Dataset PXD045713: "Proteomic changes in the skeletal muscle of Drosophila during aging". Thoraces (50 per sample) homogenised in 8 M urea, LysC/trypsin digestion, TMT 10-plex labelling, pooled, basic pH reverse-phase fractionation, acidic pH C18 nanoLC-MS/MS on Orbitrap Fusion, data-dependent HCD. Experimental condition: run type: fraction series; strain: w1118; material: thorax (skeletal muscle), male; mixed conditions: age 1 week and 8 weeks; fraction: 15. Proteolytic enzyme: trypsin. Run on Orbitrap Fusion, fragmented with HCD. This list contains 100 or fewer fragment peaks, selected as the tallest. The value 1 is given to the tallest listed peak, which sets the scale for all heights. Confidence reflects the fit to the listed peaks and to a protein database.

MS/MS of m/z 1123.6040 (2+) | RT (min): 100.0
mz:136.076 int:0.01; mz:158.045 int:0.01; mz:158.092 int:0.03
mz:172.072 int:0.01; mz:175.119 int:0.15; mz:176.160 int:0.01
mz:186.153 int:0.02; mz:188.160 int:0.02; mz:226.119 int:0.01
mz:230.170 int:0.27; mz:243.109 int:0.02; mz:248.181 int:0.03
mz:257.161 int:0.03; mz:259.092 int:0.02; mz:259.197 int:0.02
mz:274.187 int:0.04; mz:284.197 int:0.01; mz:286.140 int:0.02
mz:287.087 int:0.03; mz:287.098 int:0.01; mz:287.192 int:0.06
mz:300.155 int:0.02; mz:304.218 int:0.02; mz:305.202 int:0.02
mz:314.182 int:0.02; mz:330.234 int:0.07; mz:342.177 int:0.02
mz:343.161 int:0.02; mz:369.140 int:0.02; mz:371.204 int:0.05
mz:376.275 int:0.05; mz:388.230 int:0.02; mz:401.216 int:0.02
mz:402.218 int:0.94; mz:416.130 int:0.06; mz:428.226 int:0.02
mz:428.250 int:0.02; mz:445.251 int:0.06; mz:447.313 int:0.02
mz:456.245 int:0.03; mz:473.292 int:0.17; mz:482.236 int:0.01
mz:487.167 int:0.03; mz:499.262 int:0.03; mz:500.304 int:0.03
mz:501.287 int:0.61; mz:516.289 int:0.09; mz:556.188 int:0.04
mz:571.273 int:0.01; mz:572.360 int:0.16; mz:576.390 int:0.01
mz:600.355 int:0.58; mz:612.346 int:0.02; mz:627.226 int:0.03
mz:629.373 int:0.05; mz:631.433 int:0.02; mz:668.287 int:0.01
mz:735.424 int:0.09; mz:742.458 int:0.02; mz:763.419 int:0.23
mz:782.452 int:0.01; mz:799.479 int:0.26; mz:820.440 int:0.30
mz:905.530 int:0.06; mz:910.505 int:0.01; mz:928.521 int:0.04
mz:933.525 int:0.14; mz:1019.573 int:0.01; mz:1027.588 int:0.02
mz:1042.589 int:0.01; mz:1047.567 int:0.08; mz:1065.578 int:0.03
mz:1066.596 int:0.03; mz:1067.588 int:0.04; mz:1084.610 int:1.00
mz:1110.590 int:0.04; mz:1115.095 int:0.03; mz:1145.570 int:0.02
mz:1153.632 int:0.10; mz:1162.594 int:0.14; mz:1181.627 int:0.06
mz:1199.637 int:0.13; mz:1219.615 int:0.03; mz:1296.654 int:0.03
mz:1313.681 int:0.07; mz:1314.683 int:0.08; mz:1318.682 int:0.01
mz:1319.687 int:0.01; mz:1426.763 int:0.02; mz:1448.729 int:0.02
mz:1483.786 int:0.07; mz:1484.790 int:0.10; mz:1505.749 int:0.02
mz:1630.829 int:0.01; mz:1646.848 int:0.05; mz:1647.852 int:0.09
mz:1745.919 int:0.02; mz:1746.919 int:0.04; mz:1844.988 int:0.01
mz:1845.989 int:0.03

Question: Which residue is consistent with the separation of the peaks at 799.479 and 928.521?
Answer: Spacing 129.042 -> glutamate (E), residue mass 129.043.

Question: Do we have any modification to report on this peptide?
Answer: Yes, as follows: a TMT 6/10/11-plex tag on the N-terminus.

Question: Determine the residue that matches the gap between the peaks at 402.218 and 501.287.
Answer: Here the gap is 99.069, a match for valine (V) with its residue mass of 99.068.

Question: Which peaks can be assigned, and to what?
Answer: 175.119 is y(1) +R; 274.187 is y(2) +V; 388.230 is y(3) +N; 445.251 is y(4) +G; 516.289 is y(5) +A; 629.373 is y(6) +I; 742.458 is y(7) +L; 799.479 is y(8) +G; 928.521 is y(9) +E; 1027.588 is y(10) +V; 1084.610 is y(11) +G; 1199.637 is y(12) +D; 1313.681 is y(13) +N; 1426.763 is y(14) +I; 1483.786 is y(15) +G; 1646.848 is y(16) +Y; 1745.919 is y(17) +V; 1844.988 is y(18) +V; 287.192 is b(1) +(tmt)-G; 402.218 is b(2) +D; 501.287 is b(3) +V; 600.355 is b(4) +V; 763.419 is b(5) +Y; 820.440 is b(6) +G; 933.525 is b(7) +I; 1047.567 is b(8) +N; 1162.594 is b(9) +D; 1219.615 is b(10) +G; 1318.682 is b(11) +V; 158.092 is y(1)-17; 257.161 is y(2)-17; 371.204 is y(3)-17; 428.226 is y(4)-17; 499.262 is y(5)-17; 612.346 is y(6)-17; 782.452 is y(8)-17; 910.505 is y(9)-18; 1066.596 is y(11)-18; 1067.588 is y(11)-17; 1181.627 is y(12)-18; 1296.654 is y(13)-17; 1145.570 is b(9)-17; 259.197 is a(1); 473.292 is a(3); 572.360 is a(4); 735.424 is a(5); 905.530 is a(7); 1019.573 is a(8); 1115.095 is prec-17^2; 172.072 is int. GN; 243.109 is int. AGN; 284.197 is int. GLI; 286.140 is int. GVE; 287.098 is int. NDG; 300.155 is int. EGL; 342.177 is int. AGNV; 343.161 is int. IND; 136.076 is imm(Y); 230.170 is intact tag; 1314.683 is y(13) M+1; 1319.687 is b(11) M+1; 1484.790 is y(15) M+1; 1647.852 is y(16) M+1

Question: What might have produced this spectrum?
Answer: (tmt)-GDVVYGINDGVEGLIAGNVR
Chance of being right: 0.99

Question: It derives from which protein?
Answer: ATP-dependent 6-phosphofructokinase (Pfk, P52034), residues 439 to 458 (other genes whose proteins hold it: 2).